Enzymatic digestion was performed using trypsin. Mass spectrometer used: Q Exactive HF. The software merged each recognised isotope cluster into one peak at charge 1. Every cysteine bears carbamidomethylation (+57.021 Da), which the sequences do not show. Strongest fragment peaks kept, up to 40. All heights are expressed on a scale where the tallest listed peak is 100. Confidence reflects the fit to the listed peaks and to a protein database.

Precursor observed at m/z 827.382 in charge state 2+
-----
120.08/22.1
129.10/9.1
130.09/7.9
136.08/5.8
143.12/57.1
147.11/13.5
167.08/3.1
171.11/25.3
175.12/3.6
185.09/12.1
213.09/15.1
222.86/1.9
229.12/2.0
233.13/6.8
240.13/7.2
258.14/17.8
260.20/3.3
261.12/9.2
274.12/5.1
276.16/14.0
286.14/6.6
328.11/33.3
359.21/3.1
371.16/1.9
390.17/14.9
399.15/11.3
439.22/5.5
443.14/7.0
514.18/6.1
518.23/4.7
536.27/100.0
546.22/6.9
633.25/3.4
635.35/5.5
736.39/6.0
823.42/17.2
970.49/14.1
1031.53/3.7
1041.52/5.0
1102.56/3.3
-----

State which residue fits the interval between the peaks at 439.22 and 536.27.
Gap: 97.05 | Match: proline (P) | Residue mass: 97.05

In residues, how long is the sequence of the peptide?
The peptide is 15 residues long.

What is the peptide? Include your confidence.
GIDPDDAFSTVPYEK
Posterior probability: 99%
Runners-up: none in contention

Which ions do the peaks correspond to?
147.11 y1; 276.16 y2; 439.22 y3; 536.27 y4; 635.35 y5; 736.39 y6; 823.42 y7; 970.49 y8; 1041.52 y9; 171.11 b2; 286.14 b3; 129.10 y1-H2O; 130.09 y1-NH3; 143.12 a2; 258.14 a3; 185.09 DP-CO internal; 213.09 DP internal; 229.12 ID internal; 233.13 PY-CO internal; 261.12 PY internal; 328.11 DPD internal; 390.17 PYE internal; 399.15 PDDA internal; 443.14 DPDD internal; 546.22 PDDAF internal; 633.25 PDDAFS internal; 120.08 immonium F; 136.08 immonium Y